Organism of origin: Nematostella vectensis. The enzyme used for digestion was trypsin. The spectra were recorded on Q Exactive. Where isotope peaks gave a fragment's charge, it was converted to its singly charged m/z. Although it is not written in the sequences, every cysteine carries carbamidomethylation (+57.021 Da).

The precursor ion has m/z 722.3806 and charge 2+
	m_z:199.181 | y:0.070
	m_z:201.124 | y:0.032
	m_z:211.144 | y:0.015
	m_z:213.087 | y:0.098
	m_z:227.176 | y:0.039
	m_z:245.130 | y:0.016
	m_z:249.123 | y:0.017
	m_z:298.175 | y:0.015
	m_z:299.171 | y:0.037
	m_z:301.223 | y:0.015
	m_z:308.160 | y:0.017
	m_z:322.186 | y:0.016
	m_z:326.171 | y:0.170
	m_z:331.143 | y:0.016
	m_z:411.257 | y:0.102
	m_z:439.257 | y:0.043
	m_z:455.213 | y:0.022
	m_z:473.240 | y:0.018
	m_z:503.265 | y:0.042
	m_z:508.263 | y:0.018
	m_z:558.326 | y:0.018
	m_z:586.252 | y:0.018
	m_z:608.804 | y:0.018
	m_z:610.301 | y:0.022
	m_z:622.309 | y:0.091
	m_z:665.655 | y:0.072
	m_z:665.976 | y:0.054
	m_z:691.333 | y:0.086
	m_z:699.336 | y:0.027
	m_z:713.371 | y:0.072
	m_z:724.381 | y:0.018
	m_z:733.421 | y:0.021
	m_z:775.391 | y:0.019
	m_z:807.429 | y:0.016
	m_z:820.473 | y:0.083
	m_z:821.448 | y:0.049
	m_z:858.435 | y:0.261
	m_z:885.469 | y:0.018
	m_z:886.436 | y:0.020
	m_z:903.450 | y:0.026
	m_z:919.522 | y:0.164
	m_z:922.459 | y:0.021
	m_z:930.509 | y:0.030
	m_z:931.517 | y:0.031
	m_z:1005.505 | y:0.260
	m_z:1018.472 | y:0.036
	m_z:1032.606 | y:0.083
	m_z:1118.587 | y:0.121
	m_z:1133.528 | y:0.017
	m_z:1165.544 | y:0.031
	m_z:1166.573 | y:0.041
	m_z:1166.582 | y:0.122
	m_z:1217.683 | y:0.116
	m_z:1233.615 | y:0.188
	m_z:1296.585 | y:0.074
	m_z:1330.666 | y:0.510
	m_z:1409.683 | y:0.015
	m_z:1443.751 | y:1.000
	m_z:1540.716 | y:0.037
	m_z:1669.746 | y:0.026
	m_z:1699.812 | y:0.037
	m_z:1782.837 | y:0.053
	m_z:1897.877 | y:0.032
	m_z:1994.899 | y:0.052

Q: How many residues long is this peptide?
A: Its length is 11 residues.

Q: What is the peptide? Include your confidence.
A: LPDIFHVNWFR
Probability correct: 99%

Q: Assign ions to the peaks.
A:
211.144 → b2
298.175 → a3
308.160 → b3-H2O
322.186 → y2
326.171 → b3
411.257 → a4
439.257 → b4
473.240 → int PDIF
508.263 → y3
608.804 → y9-NH3++
610.301 → int PDIFH
622.309 → y4
713.371 → parent-H2O++
858.435 → y6
1005.505 → y7
1118.587 → y8
1233.615 → y9
1330.666 → y10
1443.751 → parent

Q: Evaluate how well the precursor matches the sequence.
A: The deviation from the calculated m/z of 722.3802 is +0.5 ppm.

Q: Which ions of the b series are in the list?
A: b2, b3 and b4.

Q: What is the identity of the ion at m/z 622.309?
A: The annotation at m/z 622.309 is y4, which stands for the last 4 residues (NWFR), charge 1+.

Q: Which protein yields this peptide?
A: phosphoenolpyruvate carboxykinase (GTP) (NEMVEDRAFT_v1g103590, A7S418), residues 507 to 517.